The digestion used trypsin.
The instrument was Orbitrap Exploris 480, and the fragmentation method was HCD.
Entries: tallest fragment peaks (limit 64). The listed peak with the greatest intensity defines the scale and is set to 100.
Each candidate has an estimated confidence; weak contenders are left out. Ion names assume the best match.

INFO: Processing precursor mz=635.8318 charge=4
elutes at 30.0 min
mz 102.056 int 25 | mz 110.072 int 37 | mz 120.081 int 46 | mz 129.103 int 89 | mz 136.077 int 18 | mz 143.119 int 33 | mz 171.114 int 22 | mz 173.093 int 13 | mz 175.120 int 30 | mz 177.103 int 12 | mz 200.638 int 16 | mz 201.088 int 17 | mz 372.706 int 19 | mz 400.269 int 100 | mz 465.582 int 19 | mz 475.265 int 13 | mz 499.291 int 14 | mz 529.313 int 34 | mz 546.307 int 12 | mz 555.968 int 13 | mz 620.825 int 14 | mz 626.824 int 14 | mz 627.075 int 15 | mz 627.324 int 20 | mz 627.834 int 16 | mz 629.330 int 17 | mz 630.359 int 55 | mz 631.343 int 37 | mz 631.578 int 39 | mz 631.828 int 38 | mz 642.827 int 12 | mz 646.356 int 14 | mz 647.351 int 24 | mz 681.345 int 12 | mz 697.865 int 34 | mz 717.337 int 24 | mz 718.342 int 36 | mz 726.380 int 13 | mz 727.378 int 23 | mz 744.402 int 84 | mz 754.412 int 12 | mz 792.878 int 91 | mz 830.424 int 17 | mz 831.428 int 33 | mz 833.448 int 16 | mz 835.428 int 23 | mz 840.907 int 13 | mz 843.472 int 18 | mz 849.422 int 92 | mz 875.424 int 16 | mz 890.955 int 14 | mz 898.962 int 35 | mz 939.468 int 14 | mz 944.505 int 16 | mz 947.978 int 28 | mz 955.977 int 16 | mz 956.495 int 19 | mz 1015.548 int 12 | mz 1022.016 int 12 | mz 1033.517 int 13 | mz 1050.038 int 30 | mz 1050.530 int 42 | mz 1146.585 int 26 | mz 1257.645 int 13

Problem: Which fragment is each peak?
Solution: y1 (175.120) | y3 (400.269) | y3 2+ (200.638) | y4 (529.313) | y5 (630.359) | y6 (744.402) | y6 2+ (372.706) | y7 (843.472) | y10 2+ (629.330) | y11 2+ (697.865) | y11 3+ (465.582) | y12 2+ (754.412) | y14 2+ (833.448) | y14 3+ (555.968) | y15 2+ (890.955) | y16 2+ (947.978) | y17 3+ (681.345) | y18 2+ (1050.038) | b5 (499.291) | b6 (646.356) | b8 (875.424) | b11 (1146.585) | b14 2+ (792.878) | b15 2+ (849.422) | b16 2+ (898.962) | b17 2+ (955.977) | y6-NH3 (727.378) | y10-NH3 2+ (620.825) | y16-NH3 2+ (939.468) | b15-NH3 2+ (840.907) | prec-NH3 4+ (631.578) | internal LG-CO (143.119) | internal LG (171.114) | internal AE-CO (173.093) | internal AE (201.088) | immonium E (102.056) | immonium H (110.072) | immonium F (120.081) | prec-NH3 4+ isotope (631.828) | y18 2+ isotope (1050.530)

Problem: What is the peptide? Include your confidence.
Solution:
  KAELGFNDSALHWDLVNTEPKR	almost certain

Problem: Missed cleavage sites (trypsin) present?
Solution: missed=2; after K1 and K21.

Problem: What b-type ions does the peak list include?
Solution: b5, b6, b8, b11, b14, b15, b16 and b17.

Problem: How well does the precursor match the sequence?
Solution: theoretical_mz=635.8278; error=+6.4 ppm.